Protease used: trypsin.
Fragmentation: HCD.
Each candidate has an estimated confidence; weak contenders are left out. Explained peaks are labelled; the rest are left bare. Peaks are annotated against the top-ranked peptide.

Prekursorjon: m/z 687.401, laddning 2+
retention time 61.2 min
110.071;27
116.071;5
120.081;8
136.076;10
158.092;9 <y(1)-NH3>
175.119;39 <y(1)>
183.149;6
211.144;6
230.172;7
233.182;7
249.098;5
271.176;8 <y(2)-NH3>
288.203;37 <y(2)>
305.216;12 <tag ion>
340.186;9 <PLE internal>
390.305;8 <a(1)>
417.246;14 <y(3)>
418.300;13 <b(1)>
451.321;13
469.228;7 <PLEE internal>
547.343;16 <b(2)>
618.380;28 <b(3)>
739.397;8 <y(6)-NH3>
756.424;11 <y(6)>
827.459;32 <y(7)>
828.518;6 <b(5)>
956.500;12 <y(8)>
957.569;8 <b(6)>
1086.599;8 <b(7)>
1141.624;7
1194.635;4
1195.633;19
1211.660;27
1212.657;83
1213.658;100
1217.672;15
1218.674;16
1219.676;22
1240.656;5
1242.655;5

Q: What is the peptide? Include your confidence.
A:
  (tmtpro)-LEAPLEELR (very high, 99%)

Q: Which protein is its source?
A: 26S proteasome non-ATPase regulatory subunit 5 (PSMD5, Q16401), residues 15 to 23.